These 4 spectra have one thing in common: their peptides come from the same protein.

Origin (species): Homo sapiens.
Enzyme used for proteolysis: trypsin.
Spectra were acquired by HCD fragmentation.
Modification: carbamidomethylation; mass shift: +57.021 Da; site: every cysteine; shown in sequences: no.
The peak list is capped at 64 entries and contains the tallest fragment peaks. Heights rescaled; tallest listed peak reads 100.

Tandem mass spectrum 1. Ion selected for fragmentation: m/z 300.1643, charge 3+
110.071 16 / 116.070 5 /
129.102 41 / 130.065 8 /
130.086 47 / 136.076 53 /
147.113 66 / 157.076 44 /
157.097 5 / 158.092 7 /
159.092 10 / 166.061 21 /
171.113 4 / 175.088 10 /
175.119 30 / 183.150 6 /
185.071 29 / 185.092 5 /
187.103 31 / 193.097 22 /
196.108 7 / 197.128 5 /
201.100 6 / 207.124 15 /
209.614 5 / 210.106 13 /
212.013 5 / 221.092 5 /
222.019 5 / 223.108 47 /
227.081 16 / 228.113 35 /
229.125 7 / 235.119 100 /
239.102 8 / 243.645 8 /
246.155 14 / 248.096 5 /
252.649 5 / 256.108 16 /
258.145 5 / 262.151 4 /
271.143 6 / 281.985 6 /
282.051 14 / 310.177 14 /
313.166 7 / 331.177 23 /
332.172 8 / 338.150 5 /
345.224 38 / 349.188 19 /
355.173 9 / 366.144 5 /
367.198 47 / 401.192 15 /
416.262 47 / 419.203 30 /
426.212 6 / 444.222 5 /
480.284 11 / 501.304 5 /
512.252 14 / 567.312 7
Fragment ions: y1 +K (147.113); y2 +Y (310.177); y3 +G (367.198); y4 +L (480.284); y5 +S (567.312); b2 +PH (235.119); b3 +P (332.172); b4 +S (419.203); b4(2+) (210.106); y1-18 (129.102); y1-17 (130.086); y3-18 (349.188); b4-18 (401.192); b4-18(2+) (201.100); a2 (207.124); int. SLG (258.145); immonium H (110.071); immonium Y (136.076)
Top hit: PHPSLGYK
Estimated probability: 0.99

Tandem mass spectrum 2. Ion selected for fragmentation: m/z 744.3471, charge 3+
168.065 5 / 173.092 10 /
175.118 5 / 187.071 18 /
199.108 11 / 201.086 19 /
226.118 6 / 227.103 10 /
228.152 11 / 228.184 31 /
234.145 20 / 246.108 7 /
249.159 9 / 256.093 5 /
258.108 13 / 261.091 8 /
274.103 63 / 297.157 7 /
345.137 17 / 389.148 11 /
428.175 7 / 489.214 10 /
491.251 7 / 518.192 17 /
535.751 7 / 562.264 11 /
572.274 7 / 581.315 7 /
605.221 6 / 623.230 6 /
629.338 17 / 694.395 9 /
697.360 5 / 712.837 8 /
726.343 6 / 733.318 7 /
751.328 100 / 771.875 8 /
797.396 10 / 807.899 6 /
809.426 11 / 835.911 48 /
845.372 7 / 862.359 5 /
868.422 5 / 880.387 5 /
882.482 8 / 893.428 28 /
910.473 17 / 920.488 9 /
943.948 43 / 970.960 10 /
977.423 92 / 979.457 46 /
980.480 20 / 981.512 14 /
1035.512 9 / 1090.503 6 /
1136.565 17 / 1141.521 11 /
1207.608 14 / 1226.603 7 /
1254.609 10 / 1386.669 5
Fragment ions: y2 +SK (234.145); y4 +QE (491.251); y6 +P[Oxidation]M[Oxidation] (751.328); y8 +PE (977.423); y8(2+) (489.214); y9 +L (1090.503); y12 +PQA (1386.669); y13(2+) +R (771.875); y15(2+) +GA (835.911); y16(2+) +D (893.428); y17(2+) +T (943.948); y18(2+) +A (979.457); b3 +SGE (274.103); b4 +A (345.137); b9 (845.372); b11(2+) +PQ (535.751); b12 +A (1141.521); b13 +L (1254.609); y3-18(2+) (173.092); y6-18 (733.318); y7-18 (862.359); y10-18(2+) (572.274); y18-17(2+) (970.960); b3-18 (256.093); b5-18 (428.175); b12-18(2+) (562.264); a3 (246.108); a13 (1226.603); int. GE (187.071); int. PE-28 (199.108); int. EA (201.086); int. PQ (226.118); int. PE (227.103); int. QE (258.108); int. P[Oxidation]M[Oxidation] (261.091); int. PQA (297.157); int. P[Oxidation]M[Oxidation]Q (389.148); int. EP[Oxidation]M[Oxidation]Q (518.192); int. P[Oxidation]M[Oxidation]QES (605.221)
Top hit: SGEATDGARPQALPEP[Oxidation]M[Oxidation]QESK
Estimated probability: 0.90

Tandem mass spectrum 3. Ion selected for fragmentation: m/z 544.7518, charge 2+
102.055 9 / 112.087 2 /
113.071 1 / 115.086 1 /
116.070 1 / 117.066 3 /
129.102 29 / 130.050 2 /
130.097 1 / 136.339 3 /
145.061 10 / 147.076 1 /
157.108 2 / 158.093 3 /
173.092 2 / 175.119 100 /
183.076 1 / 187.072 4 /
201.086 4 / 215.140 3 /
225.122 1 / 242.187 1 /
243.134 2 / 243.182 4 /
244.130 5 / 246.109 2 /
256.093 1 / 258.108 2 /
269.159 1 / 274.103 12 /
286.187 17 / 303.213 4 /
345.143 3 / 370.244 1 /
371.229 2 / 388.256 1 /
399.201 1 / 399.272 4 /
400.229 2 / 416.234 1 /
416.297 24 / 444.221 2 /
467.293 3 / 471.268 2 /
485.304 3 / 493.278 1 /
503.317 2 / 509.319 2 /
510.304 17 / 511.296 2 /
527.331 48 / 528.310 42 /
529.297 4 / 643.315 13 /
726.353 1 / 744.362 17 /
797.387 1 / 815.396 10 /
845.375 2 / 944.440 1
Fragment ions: y1 +Q (147.076); y2 +P (244.130); y3 +R (400.229); y4 +A (471.268); y6 +DG (643.315); y7 +T (744.362); y8 +A (815.396); y9 +E (944.440); b2 +SG (145.061); b3 +E (274.103); b4 +A (345.143); b9 (845.375); y1-17 (130.050); y7-18 (726.353); y8-18 (797.387); y8-18(2+) (399.201); b3-18 (256.093); a2 (117.066); a3 (246.109); immonium E (102.055); immonium R-17 (112.087)
Top hit: SGEATDGARPQ
Estimated probability: 0.99

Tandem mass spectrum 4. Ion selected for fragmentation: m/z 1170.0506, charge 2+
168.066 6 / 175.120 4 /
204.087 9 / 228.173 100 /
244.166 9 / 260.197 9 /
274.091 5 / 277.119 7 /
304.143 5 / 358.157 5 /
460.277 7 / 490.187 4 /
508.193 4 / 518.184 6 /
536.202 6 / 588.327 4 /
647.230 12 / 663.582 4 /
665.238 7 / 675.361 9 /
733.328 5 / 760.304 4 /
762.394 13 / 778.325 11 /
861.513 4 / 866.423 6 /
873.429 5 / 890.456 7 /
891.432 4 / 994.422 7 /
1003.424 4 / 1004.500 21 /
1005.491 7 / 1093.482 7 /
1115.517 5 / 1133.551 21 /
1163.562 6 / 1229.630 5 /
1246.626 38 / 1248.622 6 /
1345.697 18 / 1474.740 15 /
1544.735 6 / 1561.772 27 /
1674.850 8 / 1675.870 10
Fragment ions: y2 +LK (260.197); y4 +AE (460.277); y5 +Q (588.327); y6 +S (675.361); y7 +S (762.394); y8 +Q (890.456); y9 +N (1004.500); y10 +E (1133.551); y11 +L (1246.626); y12 +V (1345.697); y13 +E (1474.740); y14 +S (1561.772); y15 +L (1674.850); b5 (536.202); b6 +E (665.238); b7 +L (778.325); b10 +SEV (1093.482); y8-17 (873.429); y10-18 (1115.517); y14-17 (1544.735); b5-18 (518.184); b6-18 (647.230); int. FE (277.119)
Top hit: SGFEDELSEVLENQSSQAELK
Estimated probability: 0.99

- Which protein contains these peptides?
  Chromogranin-A (CHGA, P10645).

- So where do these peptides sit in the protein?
  SGFEDELSEVLENQSSQAELK (98-118), SGEATDGARPQ (142-152), SGEATDGARPQALPEPMQESK (142-162), PHPSLGYK (256-263).

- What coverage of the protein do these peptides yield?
  50 of 457 amino acid residues (11%).